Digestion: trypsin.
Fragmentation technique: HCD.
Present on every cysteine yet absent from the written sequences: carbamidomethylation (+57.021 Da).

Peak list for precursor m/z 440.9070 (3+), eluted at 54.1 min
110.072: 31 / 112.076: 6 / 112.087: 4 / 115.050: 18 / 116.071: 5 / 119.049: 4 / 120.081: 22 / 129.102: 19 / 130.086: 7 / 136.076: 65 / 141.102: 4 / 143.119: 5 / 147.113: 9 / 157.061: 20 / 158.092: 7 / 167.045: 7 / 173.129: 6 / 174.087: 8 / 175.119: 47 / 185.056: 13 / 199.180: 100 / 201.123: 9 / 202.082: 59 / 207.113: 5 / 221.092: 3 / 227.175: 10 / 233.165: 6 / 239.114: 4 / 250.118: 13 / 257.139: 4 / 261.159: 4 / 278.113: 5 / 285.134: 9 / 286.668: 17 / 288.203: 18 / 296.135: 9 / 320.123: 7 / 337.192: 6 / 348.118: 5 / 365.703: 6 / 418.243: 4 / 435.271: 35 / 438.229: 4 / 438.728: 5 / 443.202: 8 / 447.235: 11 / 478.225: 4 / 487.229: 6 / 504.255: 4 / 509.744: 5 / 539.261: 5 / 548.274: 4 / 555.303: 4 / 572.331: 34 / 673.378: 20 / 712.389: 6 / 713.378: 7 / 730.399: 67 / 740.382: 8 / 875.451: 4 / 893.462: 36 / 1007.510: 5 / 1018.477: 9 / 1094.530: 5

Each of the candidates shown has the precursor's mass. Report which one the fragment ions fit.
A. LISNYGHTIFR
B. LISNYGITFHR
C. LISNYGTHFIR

(C)
Series b and y, matched ions: 12 for A, 11 for B and 15 for C.

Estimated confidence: 99%
Annotation: y1 at 175.119, y2 at 288.203, y3 at 435.271, y4 at 572.331, y4 2+ at 286.668, y5 at 673.378, y5 2+ at 337.192, y6 at 730.399, y6 2+ at 365.703, y7 at 893.462, y7 2+ at 447.235, y8 at 1007.510, y8 2+ at 504.255, y9 at 1094.530, b2 at 227.175, y1-NH3 at 158.092, y3-NH3 at 418.243, y4-NH3 at 555.303, y6-H2O at 712.389, y6-NH3 at 713.378, y7-H2O at 875.451, y7-H2O 2+ at 438.229, y9-NH3 2+ at 539.261, a2 at 199.180, internal IS-CO at 173.129, internal SN-CO at 174.087, internal IS at 201.123, internal SN at 202.082, internal YG at 221.092, internal FI-CO at 233.165, internal TH at 239.114, internal NY-CO at 250.118, internal HF-CO at 257.139, internal FI at 261.159, internal NY at 278.113, internal HF at 285.134, internal GTH at 296.135, internal GTHF at 443.202, imm. H at 110.072, imm. R-NH3 at 112.087, imm. F at 120.081, imm. Y at 136.076